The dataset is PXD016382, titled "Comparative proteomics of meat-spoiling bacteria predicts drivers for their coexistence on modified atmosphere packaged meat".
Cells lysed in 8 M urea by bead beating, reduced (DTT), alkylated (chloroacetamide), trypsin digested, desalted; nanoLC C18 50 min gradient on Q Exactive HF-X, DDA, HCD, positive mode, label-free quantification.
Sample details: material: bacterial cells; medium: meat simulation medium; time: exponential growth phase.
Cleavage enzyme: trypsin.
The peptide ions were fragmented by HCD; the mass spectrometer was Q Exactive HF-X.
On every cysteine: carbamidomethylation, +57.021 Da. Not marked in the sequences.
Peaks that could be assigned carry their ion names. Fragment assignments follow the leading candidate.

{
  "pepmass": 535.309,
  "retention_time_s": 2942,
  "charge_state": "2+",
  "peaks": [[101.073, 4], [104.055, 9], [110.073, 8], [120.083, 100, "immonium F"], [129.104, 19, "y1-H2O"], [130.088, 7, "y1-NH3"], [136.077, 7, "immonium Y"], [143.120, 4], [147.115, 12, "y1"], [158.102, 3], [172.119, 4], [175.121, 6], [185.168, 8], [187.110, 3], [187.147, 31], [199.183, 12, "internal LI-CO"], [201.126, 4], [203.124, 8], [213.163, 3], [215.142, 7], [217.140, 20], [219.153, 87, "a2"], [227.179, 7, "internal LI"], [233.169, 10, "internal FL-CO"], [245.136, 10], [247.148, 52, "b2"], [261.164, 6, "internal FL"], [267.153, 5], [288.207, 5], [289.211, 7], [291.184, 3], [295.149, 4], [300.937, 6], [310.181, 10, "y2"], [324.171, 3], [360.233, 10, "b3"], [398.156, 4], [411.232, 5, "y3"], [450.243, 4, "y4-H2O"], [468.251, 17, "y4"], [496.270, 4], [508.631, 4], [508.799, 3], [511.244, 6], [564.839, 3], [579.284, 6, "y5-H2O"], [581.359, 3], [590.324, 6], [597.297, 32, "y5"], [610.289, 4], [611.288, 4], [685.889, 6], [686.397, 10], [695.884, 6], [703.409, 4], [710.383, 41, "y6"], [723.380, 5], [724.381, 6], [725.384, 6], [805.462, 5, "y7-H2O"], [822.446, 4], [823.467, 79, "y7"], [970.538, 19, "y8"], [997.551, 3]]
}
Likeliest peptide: VFLIEGTYK
Reliability: 99%
Mods: none
Intensity explained: 68%
Protein: ATP-dependent zinc metalloprotease FtsH (ftsH, A0A1D2KGM4)
Residues: 60-68